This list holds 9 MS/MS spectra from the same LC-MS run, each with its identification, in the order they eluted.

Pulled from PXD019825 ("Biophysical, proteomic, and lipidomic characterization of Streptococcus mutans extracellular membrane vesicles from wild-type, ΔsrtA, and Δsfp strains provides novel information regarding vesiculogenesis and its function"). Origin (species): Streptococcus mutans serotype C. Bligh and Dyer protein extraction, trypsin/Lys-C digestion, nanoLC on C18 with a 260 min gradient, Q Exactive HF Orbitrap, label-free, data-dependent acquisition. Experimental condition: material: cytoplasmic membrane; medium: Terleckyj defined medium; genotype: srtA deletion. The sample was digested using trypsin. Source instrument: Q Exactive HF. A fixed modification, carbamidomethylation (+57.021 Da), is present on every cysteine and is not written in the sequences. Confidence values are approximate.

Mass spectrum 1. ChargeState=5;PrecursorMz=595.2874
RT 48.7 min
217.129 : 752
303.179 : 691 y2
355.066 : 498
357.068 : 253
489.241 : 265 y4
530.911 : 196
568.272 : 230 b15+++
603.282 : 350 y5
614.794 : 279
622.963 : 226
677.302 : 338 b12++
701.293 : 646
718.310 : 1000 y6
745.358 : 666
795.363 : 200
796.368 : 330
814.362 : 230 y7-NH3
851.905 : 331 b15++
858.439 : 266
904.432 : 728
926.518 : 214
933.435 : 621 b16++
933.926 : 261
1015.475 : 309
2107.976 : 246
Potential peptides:
  VSDHKNNSGNYHVHLYYLLDNGEQR	90%
Mass error: +1.5 ppm; Intensity explained: 40%; Bond coverage: 7 of 24

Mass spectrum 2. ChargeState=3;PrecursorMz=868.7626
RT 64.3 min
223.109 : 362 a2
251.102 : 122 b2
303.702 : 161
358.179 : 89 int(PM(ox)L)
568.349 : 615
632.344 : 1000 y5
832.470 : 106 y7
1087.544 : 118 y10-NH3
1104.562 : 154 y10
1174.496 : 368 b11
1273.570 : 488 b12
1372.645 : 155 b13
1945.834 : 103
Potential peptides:
  SYNDIAGHSTQVVQGNTTVPM(ox)LQK	90%
Mass error: +0.4 ppm; Intensity explained: 77%; Bond coverage: 7 of 23

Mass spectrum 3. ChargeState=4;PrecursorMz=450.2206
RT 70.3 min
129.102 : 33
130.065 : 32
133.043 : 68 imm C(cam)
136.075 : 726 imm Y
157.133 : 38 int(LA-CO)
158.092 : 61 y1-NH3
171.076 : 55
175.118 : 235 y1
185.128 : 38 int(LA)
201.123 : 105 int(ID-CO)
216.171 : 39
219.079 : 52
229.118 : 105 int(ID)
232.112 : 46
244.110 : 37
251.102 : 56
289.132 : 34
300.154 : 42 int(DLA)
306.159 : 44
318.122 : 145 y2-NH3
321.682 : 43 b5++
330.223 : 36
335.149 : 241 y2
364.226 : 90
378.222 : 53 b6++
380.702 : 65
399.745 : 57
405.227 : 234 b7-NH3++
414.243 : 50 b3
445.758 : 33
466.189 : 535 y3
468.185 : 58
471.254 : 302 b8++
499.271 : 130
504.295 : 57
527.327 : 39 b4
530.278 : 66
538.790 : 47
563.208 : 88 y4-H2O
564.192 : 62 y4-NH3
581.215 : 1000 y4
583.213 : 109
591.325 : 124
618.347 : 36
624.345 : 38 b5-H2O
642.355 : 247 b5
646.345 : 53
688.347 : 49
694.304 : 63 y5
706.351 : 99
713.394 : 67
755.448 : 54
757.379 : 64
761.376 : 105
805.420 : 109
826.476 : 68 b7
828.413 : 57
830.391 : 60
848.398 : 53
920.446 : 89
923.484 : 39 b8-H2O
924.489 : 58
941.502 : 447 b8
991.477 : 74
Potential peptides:
  RKEIDLADYLDMCR	99%
Mass error: -0.9 ppm; Intensity explained: 69%; Bond coverage: 11 of 13

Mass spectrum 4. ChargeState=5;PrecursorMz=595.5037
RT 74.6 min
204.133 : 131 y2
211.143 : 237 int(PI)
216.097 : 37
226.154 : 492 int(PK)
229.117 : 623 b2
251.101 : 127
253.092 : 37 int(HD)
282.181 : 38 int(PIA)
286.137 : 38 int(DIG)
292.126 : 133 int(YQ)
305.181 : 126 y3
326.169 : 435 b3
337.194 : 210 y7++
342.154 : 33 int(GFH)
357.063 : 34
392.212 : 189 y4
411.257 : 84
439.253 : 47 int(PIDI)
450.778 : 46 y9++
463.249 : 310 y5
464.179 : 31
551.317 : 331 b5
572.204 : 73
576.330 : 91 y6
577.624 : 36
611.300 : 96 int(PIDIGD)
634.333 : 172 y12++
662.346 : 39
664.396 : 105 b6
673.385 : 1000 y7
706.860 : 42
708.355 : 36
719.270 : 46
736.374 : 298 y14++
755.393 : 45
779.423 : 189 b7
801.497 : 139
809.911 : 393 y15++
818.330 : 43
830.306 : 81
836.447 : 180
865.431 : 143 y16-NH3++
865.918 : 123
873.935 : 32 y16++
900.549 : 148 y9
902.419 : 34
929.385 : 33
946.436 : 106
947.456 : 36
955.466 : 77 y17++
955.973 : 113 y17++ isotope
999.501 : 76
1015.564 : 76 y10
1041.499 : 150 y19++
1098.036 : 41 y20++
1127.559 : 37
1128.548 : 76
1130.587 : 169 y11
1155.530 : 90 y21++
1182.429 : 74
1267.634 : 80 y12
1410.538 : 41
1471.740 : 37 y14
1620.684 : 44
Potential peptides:
  VEPKPIDIGDYQFGFHDDVKPIASTGK	99%
Mass error: -3.3 ppm; Intensity explained: 80%; Bond coverage: 20 of 26

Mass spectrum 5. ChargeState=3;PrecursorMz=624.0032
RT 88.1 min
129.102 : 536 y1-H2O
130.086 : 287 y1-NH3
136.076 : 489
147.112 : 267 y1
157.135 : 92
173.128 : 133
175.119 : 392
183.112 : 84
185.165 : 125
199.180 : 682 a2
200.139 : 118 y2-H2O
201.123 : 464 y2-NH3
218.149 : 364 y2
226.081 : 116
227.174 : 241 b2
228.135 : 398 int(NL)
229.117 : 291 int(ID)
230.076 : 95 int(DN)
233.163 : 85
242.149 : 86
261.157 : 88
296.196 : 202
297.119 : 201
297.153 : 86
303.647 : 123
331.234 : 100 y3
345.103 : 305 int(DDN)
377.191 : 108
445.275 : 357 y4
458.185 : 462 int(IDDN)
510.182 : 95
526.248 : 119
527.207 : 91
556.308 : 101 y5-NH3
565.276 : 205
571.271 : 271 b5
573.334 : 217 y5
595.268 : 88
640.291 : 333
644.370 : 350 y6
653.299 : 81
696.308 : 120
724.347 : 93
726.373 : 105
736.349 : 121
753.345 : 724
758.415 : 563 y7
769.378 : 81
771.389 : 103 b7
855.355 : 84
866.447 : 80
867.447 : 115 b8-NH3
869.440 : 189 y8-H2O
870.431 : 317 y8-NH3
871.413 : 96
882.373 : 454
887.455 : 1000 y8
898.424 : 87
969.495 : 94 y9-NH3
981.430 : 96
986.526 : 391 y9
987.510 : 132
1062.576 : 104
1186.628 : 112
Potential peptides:
  IIDDNLSLVENAQNLAK	99%
Mass error: +1.8 ppm; Intensity explained: 59%; Bond coverage: 12 of 16

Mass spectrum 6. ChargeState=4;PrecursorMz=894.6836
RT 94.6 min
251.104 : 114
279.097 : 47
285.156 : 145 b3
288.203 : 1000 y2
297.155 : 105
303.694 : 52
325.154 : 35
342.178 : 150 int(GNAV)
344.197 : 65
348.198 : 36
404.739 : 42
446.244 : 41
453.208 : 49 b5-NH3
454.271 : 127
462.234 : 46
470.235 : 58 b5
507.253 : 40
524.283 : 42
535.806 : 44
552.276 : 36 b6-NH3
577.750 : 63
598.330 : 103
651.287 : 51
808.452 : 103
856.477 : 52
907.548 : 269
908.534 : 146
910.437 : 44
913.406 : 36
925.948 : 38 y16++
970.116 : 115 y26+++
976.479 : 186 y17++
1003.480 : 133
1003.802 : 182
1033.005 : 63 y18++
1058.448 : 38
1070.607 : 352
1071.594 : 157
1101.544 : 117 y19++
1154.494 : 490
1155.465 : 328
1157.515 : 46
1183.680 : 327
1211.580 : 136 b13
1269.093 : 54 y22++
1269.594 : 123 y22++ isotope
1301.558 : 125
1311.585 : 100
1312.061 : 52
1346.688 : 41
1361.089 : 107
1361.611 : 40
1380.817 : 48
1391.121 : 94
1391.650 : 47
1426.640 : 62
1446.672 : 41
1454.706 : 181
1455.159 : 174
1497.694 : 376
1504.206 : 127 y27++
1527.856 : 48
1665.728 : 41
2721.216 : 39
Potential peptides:
  NIGNAVVGANEDGYHLTGVNPERDFEAAYVDIR	90%
Mass error: -0.7 ppm; Intensity explained: 31%; Bond coverage: 11 of 32

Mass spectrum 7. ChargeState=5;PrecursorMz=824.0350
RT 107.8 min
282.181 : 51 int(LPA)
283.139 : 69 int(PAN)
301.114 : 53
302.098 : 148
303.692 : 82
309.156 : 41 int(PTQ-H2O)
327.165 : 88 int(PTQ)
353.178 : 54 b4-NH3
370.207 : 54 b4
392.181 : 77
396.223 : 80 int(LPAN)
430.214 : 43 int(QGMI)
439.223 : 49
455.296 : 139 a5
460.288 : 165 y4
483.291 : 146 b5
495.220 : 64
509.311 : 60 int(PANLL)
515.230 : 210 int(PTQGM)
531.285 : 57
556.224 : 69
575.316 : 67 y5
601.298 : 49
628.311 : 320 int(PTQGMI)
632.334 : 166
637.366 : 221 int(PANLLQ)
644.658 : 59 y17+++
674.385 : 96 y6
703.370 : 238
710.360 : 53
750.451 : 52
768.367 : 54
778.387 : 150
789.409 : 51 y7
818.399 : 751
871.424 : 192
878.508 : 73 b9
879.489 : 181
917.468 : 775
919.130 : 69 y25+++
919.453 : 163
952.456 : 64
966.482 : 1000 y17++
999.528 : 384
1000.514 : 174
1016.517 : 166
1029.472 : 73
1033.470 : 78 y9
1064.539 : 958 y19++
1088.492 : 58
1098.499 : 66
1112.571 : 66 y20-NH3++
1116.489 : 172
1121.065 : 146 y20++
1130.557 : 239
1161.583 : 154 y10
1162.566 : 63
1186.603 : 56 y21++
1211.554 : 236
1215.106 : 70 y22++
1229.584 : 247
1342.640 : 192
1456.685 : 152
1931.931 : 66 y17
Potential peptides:
  VNVGLPANLLQIEPTQGMIPVPSESKEIKDEDVDSVVR	90%
Mass error: -1.8 ppm; Intensity explained: 45%; Bond coverage: 15 of 37
Further peaks fit a co-eluting peptide: DYLLSNHADSILNVVDATNLER, 3+, precursor 824.75. Ions: b3 392.18, y4 531.29, y5 632.33, y6 703.37, y7 818.40, y8 917.47, b10 1116.49, b11 1229.58

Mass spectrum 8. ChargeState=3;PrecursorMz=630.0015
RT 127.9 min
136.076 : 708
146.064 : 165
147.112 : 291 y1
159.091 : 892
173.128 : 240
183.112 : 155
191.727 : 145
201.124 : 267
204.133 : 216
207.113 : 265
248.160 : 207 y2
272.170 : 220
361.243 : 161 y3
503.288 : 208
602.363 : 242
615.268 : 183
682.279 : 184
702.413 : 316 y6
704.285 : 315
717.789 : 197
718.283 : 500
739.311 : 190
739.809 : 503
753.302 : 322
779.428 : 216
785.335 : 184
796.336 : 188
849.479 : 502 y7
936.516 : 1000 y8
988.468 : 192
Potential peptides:
  MSFTTALSLSFNNLLTK	90%
Mass error: +0.8 ppm; Intensity explained: 26%; Bond coverage: 6 of 16

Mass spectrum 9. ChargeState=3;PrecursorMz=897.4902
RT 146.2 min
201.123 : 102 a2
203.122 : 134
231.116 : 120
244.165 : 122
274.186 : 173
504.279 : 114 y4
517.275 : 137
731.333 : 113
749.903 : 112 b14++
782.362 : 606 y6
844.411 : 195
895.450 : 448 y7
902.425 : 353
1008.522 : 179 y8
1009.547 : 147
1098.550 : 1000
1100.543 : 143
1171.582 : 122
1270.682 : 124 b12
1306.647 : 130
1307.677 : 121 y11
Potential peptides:
  LDSILSGKLDEVIDALILYDQTQK	90%
Mass error: +2.3 ppm; Intensity explained: 38%; Bond coverage: 7 of 23